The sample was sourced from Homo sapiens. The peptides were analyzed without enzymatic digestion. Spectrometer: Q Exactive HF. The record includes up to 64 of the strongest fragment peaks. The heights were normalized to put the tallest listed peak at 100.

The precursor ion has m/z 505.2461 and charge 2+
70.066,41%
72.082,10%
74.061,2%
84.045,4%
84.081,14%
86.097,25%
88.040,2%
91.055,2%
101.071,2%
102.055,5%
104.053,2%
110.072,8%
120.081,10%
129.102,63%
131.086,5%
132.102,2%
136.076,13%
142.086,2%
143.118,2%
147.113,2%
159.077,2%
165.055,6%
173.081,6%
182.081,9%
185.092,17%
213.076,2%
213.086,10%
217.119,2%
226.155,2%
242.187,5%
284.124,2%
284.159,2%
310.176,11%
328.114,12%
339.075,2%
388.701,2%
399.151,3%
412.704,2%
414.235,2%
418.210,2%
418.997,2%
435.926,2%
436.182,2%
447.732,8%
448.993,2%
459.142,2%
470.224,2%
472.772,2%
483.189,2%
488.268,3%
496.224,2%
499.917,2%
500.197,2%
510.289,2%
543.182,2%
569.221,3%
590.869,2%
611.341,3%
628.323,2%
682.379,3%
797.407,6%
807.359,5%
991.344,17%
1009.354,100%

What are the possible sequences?
DPDATSLKY - confident

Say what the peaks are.
70.066 -> immonium P; 74.061 -> immonium T; 84.081 -> immonium K-NH3; 86.097 -> immonium L/I; 88.040 -> a1; 136.076 -> immonium Y; 182.081 -> y1; 185.092 -> a2; 213.086 -> b2; 284.124 -> internal PDA; 310.176 -> y2; 328.114 -> b3; 399.151 -> b4; 447.732 -> y8(2+); 500.197 -> b5; 510.289 -> y4; 569.221 -> b6-H2O; 611.341 -> y5; 682.379 -> y6; 797.407 -> y7

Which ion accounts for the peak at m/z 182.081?
The ion y1 accounts for m/z 182.081: the last residue (Y), charge 1+.